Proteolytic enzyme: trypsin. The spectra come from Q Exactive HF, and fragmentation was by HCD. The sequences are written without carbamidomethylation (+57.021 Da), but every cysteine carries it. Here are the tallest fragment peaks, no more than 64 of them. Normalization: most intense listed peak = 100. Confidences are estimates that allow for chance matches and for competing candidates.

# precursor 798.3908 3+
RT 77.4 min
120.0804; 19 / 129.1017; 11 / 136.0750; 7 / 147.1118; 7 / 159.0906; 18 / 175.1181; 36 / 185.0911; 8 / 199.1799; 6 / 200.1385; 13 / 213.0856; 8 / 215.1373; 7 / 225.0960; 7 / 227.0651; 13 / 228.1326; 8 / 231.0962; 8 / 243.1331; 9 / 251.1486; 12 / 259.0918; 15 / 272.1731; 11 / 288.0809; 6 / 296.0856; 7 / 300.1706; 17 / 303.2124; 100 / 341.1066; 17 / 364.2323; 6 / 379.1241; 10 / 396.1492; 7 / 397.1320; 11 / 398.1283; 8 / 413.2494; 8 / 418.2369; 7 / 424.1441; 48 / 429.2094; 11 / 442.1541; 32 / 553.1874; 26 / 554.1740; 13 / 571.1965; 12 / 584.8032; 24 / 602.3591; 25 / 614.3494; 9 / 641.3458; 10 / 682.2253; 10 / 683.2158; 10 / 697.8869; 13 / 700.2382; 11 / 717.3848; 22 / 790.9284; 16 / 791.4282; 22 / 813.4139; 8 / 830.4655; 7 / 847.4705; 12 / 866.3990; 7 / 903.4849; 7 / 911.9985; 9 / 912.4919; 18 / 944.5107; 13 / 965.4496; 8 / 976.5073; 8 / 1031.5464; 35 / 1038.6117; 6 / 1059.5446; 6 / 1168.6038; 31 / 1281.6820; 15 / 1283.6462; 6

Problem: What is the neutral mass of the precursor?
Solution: That works out to 2392.151 Da: (m/z − 1.00728) × 3.

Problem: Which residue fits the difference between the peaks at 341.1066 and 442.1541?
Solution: Between the peaks lies a gap of 101.0475, matching threonine (T), for which the residue mass is 101.0477.

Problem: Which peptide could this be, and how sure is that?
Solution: (-17.03)-QDNTEELWLLHSNIDAIDKR
Confidence: 99%
Lower-ranked matches: none

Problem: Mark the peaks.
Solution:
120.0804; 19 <none> / 129.1017; 11 <none> / 136.0750; 7 <none> / 147.1118; 7 <none> / 159.0906; 18 <immonium W> / 175.1181; 36 <y1+> / 185.0911; 8 <none> / 199.1799; 6 <none> / 200.1385; 13 <internal NI-CO> / 213.0856; 8 <internal TE-H2O> / 215.1373; 7 <internal EL-CO> / 225.0960; 7 <internal HS> / 227.0651; 13 <b2+> / 228.1326; 8 <internal NI> / 231.0962; 8 <internal TE> / 243.1331; 9 <internal EL> / 251.1486; 12 <internal LH> / 259.0918; 15 <internal EE> / 272.1731; 11 <internal LW-CO> / 288.0809; 6 <none> / 296.0856; 7 <none> / 300.1706; 17 <internal LW> / 303.2124; 100 <y2+> / 341.1066; 17 <b3+> / 364.2323; 6 <internal LLH> / 379.1241; 10 <none> / 396.1492; 7 <none> / 397.1320; 11 <none> / 398.1283; 8 <none> / 413.2494; 8 <internal LWL> / 418.2369; 7 <y3+> / 424.1441; 48 <b4-H2O+> / 429.2094; 11 <internal ELW> / 442.1541; 32 <b4+> / 553.1874; 26 <b5-H2O+> / 554.1740; 13 <b5-NH3+> / 571.1965; 12 <b5+> / 584.8032; 24 <y10++> / 602.3591; 25 <y5+> / 614.3494; 9 <none> / 641.3458; 10 <y11++> / 682.2253; 10 <b6-H2O+> / 683.2158; 10 <b6-NH3+> / 697.8869; 13 <y12++> / 700.2382; 11 <b6+> / 717.3848; 22 <y6+> / 790.9284; 16 <y13++> / 791.4282; 22 <y13++ iso1> / 813.4139; 8 <none> / 830.4655; 7 <y7+> / 847.4705; 12 <y14++> / 866.3990; 7 <none> / 903.4849; 7 <none> / 911.9985; 9 <none> / 912.4919; 18 <none> / 944.5107; 13 <y8+> / 965.4496; 8 <none> / 976.5073; 8 <y16++> / 1031.5464; 35 <y9+> / 1038.6117; 6 <none> / 1059.5446; 6 <none> / 1168.6038; 31 <y10+> / 1281.6820; 15 <y11+> / 1283.6462; 6 <none>

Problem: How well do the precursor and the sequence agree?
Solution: The m/z should be 798.3959 in theory, so the error is -6.4 ppm.

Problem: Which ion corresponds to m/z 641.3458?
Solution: What appears at m/z 641.3458 is y11++, namely the last 11 residues (LHSNIDAIDKR), charge 2+.